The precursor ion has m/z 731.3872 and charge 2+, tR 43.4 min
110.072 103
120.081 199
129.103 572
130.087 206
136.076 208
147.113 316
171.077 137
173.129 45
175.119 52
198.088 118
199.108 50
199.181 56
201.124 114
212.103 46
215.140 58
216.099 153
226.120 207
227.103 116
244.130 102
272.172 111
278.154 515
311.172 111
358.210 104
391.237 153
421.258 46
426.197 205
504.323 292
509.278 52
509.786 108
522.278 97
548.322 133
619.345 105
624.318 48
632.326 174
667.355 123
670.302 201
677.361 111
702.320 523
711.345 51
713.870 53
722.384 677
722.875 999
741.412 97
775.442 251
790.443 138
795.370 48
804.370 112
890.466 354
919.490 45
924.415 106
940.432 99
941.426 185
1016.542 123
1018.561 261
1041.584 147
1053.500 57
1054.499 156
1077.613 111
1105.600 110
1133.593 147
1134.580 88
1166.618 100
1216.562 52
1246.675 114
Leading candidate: QSLDKN[Deamidated]GVDLLMK, probability 99%
Molecular formula: C62H108N16O22S
Precursor error: +3.7 ppm
Matched intensity: 63%
Order taken from the database: G7-V8
What each peak is: {"y1": 147.113, "y2": 278.154, "y3": 391.237, "y4": 504.323, "y5": 619.345, "y7": 775.442, "y8": 890.466, "y9": 1018.561, "y9++": 509.786, "y10": 1133.593, "y11": 1246.675, "y12++": 667.355, "b2": 216.099, "y1-H2O": 129.103, "y1-NH3": 130.087, "b2-H2O": 198.088, "b3-H2O": 311.172, "b4-H2O": 426.197, "b6-NH3": 670.302, "b9-H2O": 940.432, "b9-NH3": 941.426, "b10-NH3": 1054.499, "b11-H2O": 1166.618, "precursor-H2O++": 722.384, "precursor-NH3++": 722.875, "int(SL-CO)": 173.129, "int(SL)": 201.124, "int(DK)": 244.130}

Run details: The sample derives from Homo sapiens. Precursors were fragmented using HCD.